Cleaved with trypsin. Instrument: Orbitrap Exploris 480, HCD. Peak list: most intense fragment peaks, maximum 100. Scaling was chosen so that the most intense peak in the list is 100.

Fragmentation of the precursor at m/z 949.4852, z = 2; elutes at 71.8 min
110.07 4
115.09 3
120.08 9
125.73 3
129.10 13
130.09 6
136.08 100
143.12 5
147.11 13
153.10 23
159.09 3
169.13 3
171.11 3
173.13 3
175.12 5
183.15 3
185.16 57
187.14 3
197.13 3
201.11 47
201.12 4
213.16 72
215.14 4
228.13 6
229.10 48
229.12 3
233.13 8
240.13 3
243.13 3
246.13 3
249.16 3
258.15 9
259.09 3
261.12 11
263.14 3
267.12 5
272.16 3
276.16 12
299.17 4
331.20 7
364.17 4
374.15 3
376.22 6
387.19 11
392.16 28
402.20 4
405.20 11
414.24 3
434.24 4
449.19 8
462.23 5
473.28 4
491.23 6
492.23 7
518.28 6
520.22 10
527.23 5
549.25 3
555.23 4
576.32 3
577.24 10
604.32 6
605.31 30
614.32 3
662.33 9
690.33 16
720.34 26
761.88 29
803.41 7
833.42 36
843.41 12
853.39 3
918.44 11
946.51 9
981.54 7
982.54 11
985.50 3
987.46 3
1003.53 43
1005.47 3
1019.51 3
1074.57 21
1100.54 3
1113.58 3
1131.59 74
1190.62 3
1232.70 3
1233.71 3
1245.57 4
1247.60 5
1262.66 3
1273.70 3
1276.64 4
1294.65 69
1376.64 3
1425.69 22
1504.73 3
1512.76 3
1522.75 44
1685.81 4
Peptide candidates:
1) VLYPMYGAGIIDSIEEK - very strong
Mods: none | Theoretical neutral mass: 1896.9543 Da | Bond coverage: 15 of 16 | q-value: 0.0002 | Observed mass: 1896.956 Da | Residues whose order the peaks leave open: V1-L2
Fragment ions:
y1 147.11
y2 276.16
y3 405.20
y4 518.28
y5 605.31
y6 720.34
y7 833.42
y8 946.51
y9 1003.53
y10 1074.57
y11 1131.59
y12 1294.65
y13 1425.69
y14 1522.75
y14²⁺ 761.88
y15 1685.81
y15²⁺ 843.41
b2 213.16
b3 376.22
b4 473.28
b5 604.32
y1-H2O 129.10
y1-NH3 130.09
y2-H2O 258.15
y3-H2O 387.19
y11-H2O 1113.58
y12-H2O 1276.64
y14-H2O 1504.73
a2 185.16
a5 576.32
internal GI-CO 143.12
internal GI 171.11
internal SI-CO 173.13
internal PM-CO 201.11
internal SI 201.12
internal IE-CO 215.14
internal PM 229.10
internal ID 229.12
internal YP-CO 233.13
internal IE 243.13
internal EE 259.09
internal YP 261.12
internal GAGI 299.17
internal YPM 392.16
internal PMYG 449.19
internal PMYGA 520.22
internal YPMY 555.23
internal PMYGAG 577.24
Imm-Y 136.08